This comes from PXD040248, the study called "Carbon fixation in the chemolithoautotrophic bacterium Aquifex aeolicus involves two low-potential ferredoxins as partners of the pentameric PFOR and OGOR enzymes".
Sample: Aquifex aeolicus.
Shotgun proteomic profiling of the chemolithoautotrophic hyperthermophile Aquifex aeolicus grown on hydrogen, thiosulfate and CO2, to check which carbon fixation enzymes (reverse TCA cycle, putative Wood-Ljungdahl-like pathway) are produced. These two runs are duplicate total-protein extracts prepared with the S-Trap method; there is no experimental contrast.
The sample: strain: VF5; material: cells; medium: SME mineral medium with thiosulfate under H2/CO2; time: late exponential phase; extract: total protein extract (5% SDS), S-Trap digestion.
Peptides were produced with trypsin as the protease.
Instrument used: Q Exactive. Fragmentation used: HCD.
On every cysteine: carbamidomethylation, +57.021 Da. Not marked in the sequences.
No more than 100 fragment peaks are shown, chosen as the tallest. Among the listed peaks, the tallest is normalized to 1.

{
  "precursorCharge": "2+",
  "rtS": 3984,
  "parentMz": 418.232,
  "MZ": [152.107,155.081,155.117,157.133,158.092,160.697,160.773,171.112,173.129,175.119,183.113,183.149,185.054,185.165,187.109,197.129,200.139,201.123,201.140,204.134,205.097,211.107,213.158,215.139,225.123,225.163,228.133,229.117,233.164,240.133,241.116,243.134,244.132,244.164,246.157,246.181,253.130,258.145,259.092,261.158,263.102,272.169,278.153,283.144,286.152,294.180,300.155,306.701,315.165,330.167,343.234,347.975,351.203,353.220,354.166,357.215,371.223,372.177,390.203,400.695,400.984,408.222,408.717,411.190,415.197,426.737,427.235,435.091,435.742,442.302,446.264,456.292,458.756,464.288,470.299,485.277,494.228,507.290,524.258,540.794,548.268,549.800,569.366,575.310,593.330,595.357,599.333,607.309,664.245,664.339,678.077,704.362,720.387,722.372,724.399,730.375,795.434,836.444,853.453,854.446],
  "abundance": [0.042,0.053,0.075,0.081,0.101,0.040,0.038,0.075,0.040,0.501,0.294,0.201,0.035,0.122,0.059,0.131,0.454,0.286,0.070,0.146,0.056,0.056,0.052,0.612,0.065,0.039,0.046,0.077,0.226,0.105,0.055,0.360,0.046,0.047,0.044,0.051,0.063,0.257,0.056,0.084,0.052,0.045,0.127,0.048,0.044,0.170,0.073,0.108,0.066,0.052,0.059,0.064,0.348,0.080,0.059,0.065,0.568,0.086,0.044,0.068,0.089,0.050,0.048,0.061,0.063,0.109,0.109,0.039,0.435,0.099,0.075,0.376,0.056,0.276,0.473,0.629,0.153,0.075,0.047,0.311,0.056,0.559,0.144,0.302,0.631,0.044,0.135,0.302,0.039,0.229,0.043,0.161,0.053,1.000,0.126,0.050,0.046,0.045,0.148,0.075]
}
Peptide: LEELGFK
Assignment confidence: very strong
Elemental formula: C39H62N8O12
Monoisotopic mass: 834.4487 Da
Matched intensity: 25%
Backbone bonds with an ion: 5 of 6
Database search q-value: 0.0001
Source protein: 2-isopropylmalate synthase (leuA, O67862)
Location: 342-348
Organism: Aquifex aeolicus
Precursor neutral mass: 834.449 Da
Order not shown by the fragments: F6-K7
Peaks accounted for:
m/z 722.372: y6+
m/z 593.330: y5+
m/z 215.139: a2+
m/z 243.134: b2+
m/z 351.203: y3+
m/z 464.288: y4+
m/z 294.180: y2+
m/z 704.362: y6-H2O+
m/z 372.177: b3+
m/z 300.155: int. ELG
m/z 225.123: b2-H2O+
m/z 354.166: b3-H2O+